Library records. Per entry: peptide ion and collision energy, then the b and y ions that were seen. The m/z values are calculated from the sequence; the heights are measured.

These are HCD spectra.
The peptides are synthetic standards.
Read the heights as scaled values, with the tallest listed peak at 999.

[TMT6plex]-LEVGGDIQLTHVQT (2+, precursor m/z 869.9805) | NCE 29
248.124 | 20 = y2+
343.254 | 70 = b1+
347.193 | 40 = y3+
472.297 | 100 = b2+
484.251 | 260 = y4+
571.365 | 70 = b3+
585.299 | 110 = y5+
696.888 | 789 = b11++
698.383 | 40 = y6+
746.422 | 999 = b12++
800.435 | 290 = b6+
810.451 | 799 = b13++
826.442 | 20 = y7+
913.519 | 110 = b7+
939.526 | 70 = y8+
1041.578 | 230 = b8+
1154.662 | 190 = b9+
1168.596 | 20 = y11+
1255.710 | 360 = b10+
1267.664 | 20 = y12+
1392.768 | 40 = b11+
1396.707 | 20 = y13+

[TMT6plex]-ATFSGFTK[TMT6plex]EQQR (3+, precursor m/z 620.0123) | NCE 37
175.119 | 899 = y1+
301.207 | 549 = b1+
303.178 | 150 = y2+
402.255 | 529 = b2+
431.236 | 599 = y3+
459.272 | 70 = y5++
509.796 | 110 = y6++
549.323 | 430 = b3+
560.279 | 210 = y4+
583.330 | 80 = y7++
611.841 | 200 = y8++
636.355 | 509 = b4+
649.879 | 589 = b8++
655.357 | 310 = y9++
693.377 | 999 = b5+
714.400 | 719 = b9++
728.891 | 400 = y10++
778.430 | 410 = b10++
779.415 | 759 = y11++
840.445 | 380 = b6+
842.459 | 779 = b11++
917.537 | 80 = y5+
941.493 | 180 = b7+
1018.584 | 130 = y6+
1165.653 | 70 = y7+
1222.674 | 170 = y8+
1309.706 | 250 = y9+
1456.775 | 90 = y10+

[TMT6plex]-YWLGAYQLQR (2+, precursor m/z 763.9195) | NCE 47
175.119 | 649 = y1+
303.178 | 110 = y2+
393.234 | 999 = b1+
416.262 | 70 = y3+
544.320 | 40 = y4+
579.313 | 430 = b2+
692.397 | 160 = b3+
707.383 | 30 = y5+
749.418 | 480 = b4+
778.421 | 20 = y6+
820.456 | 230 = b5+
835.442 | 70 = y7+
948.526 | 40 = y8+
983.519 | 30 = b6+
1111.577 | 10 = b7+
1134.605 | 30 = y9+

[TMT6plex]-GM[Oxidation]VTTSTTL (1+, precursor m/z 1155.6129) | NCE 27
287.192 | 110 = b1+
434.227 | 320 = b2+
533.295 | 789 = b3+
634.343 | 799 = b4+
735.391 | 809 = b5+
822.423 | 779 = b6+
923.471 | 999 = b7+
1024.518 | 989 = b8+

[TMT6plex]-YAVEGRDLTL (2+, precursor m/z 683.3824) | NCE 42
132.102 | 120 = y1+
233.150 | 380 = y2+
393.234 | 819 = b1+
453.256 | 250 = b6++
464.271 | 999 = b2+
510.769 | 729 = b7++
563.339 | 849 = b3+
567.311 | 70 = b8++
617.362 | 40 = y5+
617.835 | 70 = b9++
692.382 | 619 = b4+
749.403 | 210 = b5+
803.426 | 100 = y7+
902.494 | 120 = y8+
905.504 | 10 = b6+
973.531 | 280 = y9+
1020.531 | 10 = b7+

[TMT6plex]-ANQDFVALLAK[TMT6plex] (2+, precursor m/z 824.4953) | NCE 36
301.207 | 579 = b1+
376.276 | 999 = y1+
415.250 | 360 = b2+
447.313 | 829 = y2+
543.309 | 190 = b3+
560.397 | 460 = y3+
658.336 | 889 = b4+
673.481 | 290 = y4+
744.518 | 420 = y5+
805.404 | 360 = b5+
843.586 | 150 = y6+
904.473 | 320 = b6+
975.510 | 370 = b7+
990.655 | 200 = y7+
1088.594 | 230 = b8+
1105.682 | 60 = y8+
1201.678 | 90 = b9+
1233.740 | 10 = y9+
1272.715 | 30 = b10+

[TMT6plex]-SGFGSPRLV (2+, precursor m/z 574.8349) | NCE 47
118.086 | 70 = y1+
231.170 | 260 = y2+
317.202 | 410 = b1+
374.224 | 500 = b2+
387.271 | 60 = y3+
459.753 | 170 = b7++
484.324 | 280 = y4+
521.292 | 589 = b3+
571.356 | 70 = y5+
578.314 | 999 = b4+
628.378 | 120 = y6+
665.346 | 969 = b5+
762.398 | 120 = b6+
775.446 | 50 = y7+
832.468 | 200 = y8+

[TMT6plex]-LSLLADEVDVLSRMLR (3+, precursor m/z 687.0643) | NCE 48
175.119 | 739 = y1+
288.176 | 20 = y4++
288.203 | 80 = y2+
331.692 | 40 = y5++
343.254 | 569 = b1+
388.234 | 40 = y6++
419.243 | 150 = y3+
430.286 | 999 = b2+
437.768 | 310 = y7++
495.282 | 20 = y8++
543.370 | 979 = b3+
544.816 | 30 = y9++
609.337 | 40 = y10++
656.454 | 589 = b4+
662.377 | 20 = y5+
702.369 | 20 = y12++
727.492 | 160 = b5+
775.461 | 20 = y6+
842.518 | 519 = b6+
874.529 | 60 = y7+
971.561 | 130 = b7+
989.556 | 20 = y8+
1070.630 | 30 = b8+
1185.656 | 60 = b9+

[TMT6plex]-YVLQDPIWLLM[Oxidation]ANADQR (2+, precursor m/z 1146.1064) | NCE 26
175.119 | 40 = y1+
303.178 | 500 = y2+
393.234 | 180 = b1+
418.204 | 20 = y3+
489.242 | 10 = y4+
492.302 | 240 = b2+
603.284 | 20 = y5+
605.386 | 180 = b3+
674.322 | 50 = y6+
733.445 | 180 = b4+
821.357 | 30 = y7+
848.472 | 999 = b5+
934.441 | 40 = y8+
945.524 | 20 = b6+
1047.525 | 40 = y9+
1058.608 | 130 = b7+
1233.604 | 60 = y10+
1244.688 | 70 = b8+
1357.772 | 70 = b9+
1443.741 | 310 = y12+
1470.856 | 50 = b10+
1558.768 | 50 = y13+
1686.827 | 30 = y14+
1688.928 | 10 = b12+
1799.911 | 40 = y15+
1898.979 | 10 = y16+
1989.035 | 30 = b15+

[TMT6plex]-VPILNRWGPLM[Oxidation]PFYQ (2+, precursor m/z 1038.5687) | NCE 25
310.140 | 50 = y2+
329.239 | 999 = b1+
539.375 | 50 = b3+
554.261 | 300 = y4+
652.460 | 40 = b4+
688.424 | 30 = b10++
701.296 | 50 = y5+
761.942 | 130 = b11++
766.502 | 30 = b5+
874.453 | 200 = y14++
884.003 | 140 = b13++
911.433 | 60 = y7+
922.604 | 30 = b6+
965.534 | 360 = b14++
968.455 | 80 = y8+
1108.683 | 50 = b7+
1165.704 | 70 = b8+
1310.635 | 40 = y10+
1522.877 | 120 = b11+
1747.899 | 310 = y14+